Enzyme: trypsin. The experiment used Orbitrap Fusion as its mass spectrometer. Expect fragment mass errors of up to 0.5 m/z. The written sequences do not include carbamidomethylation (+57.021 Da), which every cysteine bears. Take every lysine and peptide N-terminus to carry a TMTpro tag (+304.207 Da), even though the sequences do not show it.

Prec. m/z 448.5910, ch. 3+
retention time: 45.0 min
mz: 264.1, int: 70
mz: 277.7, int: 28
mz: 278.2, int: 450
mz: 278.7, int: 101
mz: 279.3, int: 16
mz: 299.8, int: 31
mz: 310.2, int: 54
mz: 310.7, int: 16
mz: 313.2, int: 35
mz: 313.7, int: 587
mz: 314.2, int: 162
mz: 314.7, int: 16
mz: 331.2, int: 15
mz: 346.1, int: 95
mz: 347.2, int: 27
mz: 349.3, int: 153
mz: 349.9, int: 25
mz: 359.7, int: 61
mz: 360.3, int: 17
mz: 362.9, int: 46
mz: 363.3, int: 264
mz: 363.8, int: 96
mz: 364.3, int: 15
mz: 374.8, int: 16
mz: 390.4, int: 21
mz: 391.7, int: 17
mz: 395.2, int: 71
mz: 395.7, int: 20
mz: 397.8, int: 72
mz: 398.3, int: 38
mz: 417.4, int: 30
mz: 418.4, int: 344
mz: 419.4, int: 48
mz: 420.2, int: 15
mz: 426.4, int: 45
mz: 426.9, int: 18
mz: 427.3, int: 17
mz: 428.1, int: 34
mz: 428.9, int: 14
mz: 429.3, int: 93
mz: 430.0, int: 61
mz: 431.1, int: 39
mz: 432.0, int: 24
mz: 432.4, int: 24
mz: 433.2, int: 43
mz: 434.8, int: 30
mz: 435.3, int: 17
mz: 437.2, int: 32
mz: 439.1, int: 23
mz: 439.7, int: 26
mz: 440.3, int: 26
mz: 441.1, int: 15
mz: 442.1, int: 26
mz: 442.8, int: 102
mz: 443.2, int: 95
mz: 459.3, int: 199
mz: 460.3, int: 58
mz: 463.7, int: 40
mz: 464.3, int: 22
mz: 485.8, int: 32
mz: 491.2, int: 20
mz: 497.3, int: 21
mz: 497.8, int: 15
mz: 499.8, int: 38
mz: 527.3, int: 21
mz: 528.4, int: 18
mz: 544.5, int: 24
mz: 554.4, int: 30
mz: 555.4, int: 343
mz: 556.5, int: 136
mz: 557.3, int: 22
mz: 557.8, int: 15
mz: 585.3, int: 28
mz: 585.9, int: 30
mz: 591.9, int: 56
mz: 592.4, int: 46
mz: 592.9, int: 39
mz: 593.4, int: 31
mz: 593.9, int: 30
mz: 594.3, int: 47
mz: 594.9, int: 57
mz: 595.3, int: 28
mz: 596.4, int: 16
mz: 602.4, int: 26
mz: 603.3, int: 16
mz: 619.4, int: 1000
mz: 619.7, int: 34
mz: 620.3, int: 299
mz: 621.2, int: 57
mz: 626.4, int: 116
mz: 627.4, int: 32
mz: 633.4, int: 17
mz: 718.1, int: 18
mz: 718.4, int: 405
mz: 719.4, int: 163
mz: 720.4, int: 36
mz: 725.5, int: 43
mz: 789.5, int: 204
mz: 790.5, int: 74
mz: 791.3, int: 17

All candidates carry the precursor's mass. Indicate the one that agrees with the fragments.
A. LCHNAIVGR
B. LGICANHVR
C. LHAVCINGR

C, sequence LHAVCINGR. Number of matched b and y ions: 6 for A, 5 for B and 19 for C.

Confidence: 99%
Fragment annotation: 346.1 -> y3; 459.3 -> y4; 619.4 -> y5; 718.4 -> y6; 789.5 -> y7; 418.4 -> b1; 555.4 -> b2; 278.2 -> b2++; 626.4 -> b3; 313.7 -> b3++; 725.5 -> b4; 363.3 -> b4++; 390.4 -> a1; 442.8 -> p-H2O+++; 419.4 -> b1 13C; 460.3 -> y4 13C; 556.5 -> b2 13C; 627.4 -> b3 13C; 719.4 -> y6 13C; 790.5 -> y7 13C